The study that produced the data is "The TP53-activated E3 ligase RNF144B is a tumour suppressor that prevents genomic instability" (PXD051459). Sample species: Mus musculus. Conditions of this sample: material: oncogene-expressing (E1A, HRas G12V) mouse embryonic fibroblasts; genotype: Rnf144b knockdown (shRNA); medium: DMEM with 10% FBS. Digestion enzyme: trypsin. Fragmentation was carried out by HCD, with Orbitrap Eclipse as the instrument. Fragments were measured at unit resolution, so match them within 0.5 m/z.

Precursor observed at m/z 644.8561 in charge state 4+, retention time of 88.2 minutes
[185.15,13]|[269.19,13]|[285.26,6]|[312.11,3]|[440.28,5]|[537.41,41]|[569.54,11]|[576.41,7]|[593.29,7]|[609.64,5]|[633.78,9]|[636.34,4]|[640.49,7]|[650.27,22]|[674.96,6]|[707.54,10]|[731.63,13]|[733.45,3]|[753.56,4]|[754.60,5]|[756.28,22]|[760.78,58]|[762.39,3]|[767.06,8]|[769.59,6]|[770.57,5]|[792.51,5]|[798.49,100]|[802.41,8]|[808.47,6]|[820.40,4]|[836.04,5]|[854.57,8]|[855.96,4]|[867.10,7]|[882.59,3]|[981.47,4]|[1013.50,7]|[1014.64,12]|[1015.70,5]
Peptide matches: {"ALISSRPDLLPDFHC(cam)TLAPALIR": "99%"}
PTMs: carbamidomethylation on C15 | Theoretical neutral mass: 2575.3945 Da | Mass error: +0.3 ppm | Cleavages seen: 11 of 22 | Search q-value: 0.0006 | Protein: Cullin-associated NEDD8-dissociated protein 2 (Cand2, Q6ZQ73) | Residues: 360-382 | Organism: Mus musculus | Measured neutral mass: 2575.395 Da | Cleavage: one end was not made by the enzyme | Order taken from the database: A1-L2, S5-L10, P11-D12, P19-R23
Fragment assignments: 185.15 b2, 285.26 y5^2, 569.54 y5, 576.41 y10^2, 640.49 y6, 650.27 y11^2, 707.54 y12^2 or b7-H2O, 731.63 y19^3, 753.56 y7, 756.28 y13^2, 760.78 y20^3, 798.49 y21^3, 854.57 y8, 1014.64 y9, 1015.70 y9+i